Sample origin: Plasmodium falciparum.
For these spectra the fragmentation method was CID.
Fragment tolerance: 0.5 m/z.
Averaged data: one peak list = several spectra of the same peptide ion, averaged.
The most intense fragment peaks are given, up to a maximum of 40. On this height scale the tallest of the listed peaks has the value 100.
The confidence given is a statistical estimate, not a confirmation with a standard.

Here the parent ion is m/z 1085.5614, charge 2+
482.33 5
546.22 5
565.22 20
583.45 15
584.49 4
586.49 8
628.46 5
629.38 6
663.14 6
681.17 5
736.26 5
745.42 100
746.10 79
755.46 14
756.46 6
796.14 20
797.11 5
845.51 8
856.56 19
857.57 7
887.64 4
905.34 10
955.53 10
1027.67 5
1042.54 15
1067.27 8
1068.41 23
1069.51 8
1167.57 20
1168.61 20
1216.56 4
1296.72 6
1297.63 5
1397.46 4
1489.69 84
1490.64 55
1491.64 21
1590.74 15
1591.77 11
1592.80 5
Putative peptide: VT[Phospho]TVVTPPQPDVTPSPLSVR - low, 50%; VTT[Phospho]VVTPPQPDVTPSPLSVR - low, 40%
The peaks do not settle the modification site.
From protein: Merozoite surface protein 1 (MSP1, Q8I0U8); Location: 1244-1263; Organism: Plasmodium falciparum
Ion assignments for the leading candidate:
482.33	b5-98
583.45	b6-98
663.14	b6-18
681.17	b6
745.42	y14^2
755.46	y7
756.46	y7 isotope
796.14	y15^2
845.51	y16^2
856.56	y8
905.34	b9-98
955.53	y9
1167.57	y11
1216.56	b12-98
1296.72	b12-18
1397.46	b13-18
1489.69	y14
1490.64	y14 isotope
1590.74	y15
1591.77	y15 isotope